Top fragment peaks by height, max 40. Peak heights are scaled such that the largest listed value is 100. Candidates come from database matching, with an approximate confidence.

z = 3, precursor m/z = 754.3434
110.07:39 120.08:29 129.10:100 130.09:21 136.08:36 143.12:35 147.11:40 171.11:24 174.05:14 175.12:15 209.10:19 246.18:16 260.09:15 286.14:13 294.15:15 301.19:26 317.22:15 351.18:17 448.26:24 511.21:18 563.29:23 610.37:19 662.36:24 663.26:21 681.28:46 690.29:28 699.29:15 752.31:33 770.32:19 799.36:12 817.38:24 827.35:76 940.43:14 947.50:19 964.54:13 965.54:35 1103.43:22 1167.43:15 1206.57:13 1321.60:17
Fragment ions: 110.07: imm H; 129.10: y(1)-H2O+; 130.09: y(1)-NH3+; 143.12: int(GI-CO); 147.11: y(1)+; 171.11: int(GI); 209.10: b(2)+; 246.18: y(2)+; 260.09: int(GDS); 286.14: int(GID); 317.22: y(3)+; 351.18: b(4)+; 448.26: y(4)+; 511.21: b(5)+; 563.29: y(5)+; 662.36: y(6)+; 681.28: b(7)-H2O+; 699.29: b(7)+; 752.31: b(8)-H2O+; 770.32: b(8)+; 799.36: a(9)+; 827.35: b(9)+; 940.43: b(10)+; 1206.57: y(12)+; 1321.60: y(13)+
Top candidate: HAAAC[Carbamidomethyl]STAGIDGDSGDIVDMAVK
Estimated confidence: very strong
Modified residues: carbamidomethylation on C5 | Calculated mass: 2260.0100 Da | Intensity explained: 68% | Species: Spodoptera frugiperda

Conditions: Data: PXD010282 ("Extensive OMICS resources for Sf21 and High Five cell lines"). The study covers Spodoptera frugiperda and Trichoplusia ni. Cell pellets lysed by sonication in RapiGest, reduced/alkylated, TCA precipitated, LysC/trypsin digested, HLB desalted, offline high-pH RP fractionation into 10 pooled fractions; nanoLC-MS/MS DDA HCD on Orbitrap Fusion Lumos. Sample details: strain: Sf21; material: cells; extract: tryptic peptides, high pH reversed-phase prefractionated; method: MaxQuant Andromeda peak list, HCD FTMS. Cleaved with trypsin. Fragment peaks have been charge-reduced to 1+ wherever their charge could be determined.